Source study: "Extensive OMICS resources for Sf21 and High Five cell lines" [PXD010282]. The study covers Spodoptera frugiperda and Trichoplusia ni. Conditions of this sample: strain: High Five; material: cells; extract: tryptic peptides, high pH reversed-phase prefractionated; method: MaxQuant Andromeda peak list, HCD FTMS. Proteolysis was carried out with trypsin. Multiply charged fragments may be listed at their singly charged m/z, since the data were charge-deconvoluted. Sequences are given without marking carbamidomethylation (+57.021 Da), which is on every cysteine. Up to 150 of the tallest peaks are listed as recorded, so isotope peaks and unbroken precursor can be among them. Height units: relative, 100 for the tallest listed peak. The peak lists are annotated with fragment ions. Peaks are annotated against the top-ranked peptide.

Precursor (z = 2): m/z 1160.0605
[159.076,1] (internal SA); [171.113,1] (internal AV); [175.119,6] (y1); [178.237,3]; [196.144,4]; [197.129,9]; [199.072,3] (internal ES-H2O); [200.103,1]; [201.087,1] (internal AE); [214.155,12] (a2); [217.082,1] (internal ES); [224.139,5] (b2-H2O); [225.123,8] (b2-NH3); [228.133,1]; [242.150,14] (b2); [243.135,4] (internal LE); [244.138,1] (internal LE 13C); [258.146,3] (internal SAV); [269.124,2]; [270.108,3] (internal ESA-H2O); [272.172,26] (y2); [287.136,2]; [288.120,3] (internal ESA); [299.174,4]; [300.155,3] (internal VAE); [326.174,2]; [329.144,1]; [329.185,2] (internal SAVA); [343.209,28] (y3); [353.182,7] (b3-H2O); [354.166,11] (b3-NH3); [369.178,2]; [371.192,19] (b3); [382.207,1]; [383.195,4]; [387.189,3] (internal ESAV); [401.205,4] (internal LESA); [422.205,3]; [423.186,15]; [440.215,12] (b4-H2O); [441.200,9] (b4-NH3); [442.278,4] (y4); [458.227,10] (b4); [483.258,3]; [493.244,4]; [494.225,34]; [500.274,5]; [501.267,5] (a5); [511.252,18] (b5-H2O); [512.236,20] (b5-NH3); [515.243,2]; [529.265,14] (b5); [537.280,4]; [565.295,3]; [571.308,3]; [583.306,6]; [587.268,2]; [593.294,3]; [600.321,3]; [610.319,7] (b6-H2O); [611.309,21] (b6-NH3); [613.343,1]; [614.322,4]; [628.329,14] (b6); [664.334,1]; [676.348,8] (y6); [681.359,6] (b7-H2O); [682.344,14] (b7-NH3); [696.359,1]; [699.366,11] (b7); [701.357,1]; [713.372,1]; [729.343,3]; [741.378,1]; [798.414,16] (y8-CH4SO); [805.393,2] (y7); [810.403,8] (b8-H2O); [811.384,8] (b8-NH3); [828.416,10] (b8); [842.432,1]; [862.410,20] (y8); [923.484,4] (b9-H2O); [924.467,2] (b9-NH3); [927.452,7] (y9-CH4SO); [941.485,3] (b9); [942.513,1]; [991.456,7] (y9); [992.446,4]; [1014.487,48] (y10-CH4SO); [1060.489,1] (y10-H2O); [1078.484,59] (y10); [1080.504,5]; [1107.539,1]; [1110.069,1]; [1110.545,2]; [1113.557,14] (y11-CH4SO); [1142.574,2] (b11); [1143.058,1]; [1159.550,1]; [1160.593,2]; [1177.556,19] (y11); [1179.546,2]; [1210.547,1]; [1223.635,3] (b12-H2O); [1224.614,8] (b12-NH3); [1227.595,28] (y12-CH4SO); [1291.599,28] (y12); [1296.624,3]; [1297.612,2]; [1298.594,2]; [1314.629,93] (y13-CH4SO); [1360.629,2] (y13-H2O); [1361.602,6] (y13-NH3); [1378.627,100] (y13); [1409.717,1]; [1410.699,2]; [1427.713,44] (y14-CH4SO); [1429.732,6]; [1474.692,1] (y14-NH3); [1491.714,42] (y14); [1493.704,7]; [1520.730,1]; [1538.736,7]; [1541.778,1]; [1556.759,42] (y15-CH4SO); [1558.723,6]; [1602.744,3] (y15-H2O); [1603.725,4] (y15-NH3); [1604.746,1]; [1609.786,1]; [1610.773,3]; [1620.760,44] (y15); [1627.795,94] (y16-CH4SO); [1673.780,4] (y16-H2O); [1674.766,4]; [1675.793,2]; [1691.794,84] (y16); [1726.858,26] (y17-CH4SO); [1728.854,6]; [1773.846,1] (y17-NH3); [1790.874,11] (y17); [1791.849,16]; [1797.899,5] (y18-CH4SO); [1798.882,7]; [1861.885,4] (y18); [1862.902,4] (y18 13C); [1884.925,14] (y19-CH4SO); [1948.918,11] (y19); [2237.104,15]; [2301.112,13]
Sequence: QLESAVAEISNVSEGEM(+15.99)SVAPR (0.99)
Share of listed intensity explained: 83%
Bonds covered: 19 of 21
Neutral mass: 2318.106 Da
Residues the ladder does not order: Q1-L2, M17-S18